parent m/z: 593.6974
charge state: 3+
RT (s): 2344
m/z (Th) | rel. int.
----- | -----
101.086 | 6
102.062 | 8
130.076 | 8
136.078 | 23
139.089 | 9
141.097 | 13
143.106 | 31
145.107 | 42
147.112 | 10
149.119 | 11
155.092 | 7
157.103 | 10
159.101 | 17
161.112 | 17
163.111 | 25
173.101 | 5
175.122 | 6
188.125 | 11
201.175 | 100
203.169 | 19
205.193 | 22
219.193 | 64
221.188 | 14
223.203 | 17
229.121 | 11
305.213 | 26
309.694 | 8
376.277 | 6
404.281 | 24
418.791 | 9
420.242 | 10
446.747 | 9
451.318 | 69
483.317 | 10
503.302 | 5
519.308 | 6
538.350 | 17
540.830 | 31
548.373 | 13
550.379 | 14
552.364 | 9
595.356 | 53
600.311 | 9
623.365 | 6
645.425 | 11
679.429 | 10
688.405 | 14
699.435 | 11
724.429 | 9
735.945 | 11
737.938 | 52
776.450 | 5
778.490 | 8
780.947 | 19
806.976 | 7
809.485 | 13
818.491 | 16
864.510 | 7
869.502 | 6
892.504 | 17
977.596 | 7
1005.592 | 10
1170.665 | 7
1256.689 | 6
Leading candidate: [iTRAQ8plex]-VK[iTRAQ8plex]EDFTK[iTRAQ8plex] - confident, 98%
PTMs: an iTRAQ 8-plex tag on the N-terminus, an iTRAQ 8-plex tag on K2 and an iTRAQ 8-plex tag on K7 | Calculated monoisotopic mass: 1778.0706 Da | Error: -0.1 ppm | Explained intensity: 19% | Cleavages seen: 6 of 6
Explained peaks:
  451.32 y1 +K[iTRAQ8plex]
  552.36 y2 +T
  699.44 y3 +F
  688.41 y6(2+) +K[iTRAQ8plex]ED
  404.28 b1 +[iTRAQ8plex]-V
  418.79 b2(2+) +K[iTRAQ8plex]
  483.32 b3(2+) +E
  540.83 b4(2+) +D
  305.21 intact tag

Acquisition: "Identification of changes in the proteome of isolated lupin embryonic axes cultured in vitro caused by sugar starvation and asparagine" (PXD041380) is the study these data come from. Species listed for the study: Lupinus albus and Lupinus mutabilis. Axes ground in liquid nitrogen, Tris buffer extraction, TCA/acetone precipitation, FASP digestion, iTRAQ 8plex labelling, pooled, high-pH reversed-phase fractionation (25 fractions), LC-MS/MS on Q Exactive. Sample details: material: embryonic axes; time: 96 h in vitro culture; medium: Heller medium. Digestion protease: trypsin. Acquisition instrument: Q Exactive.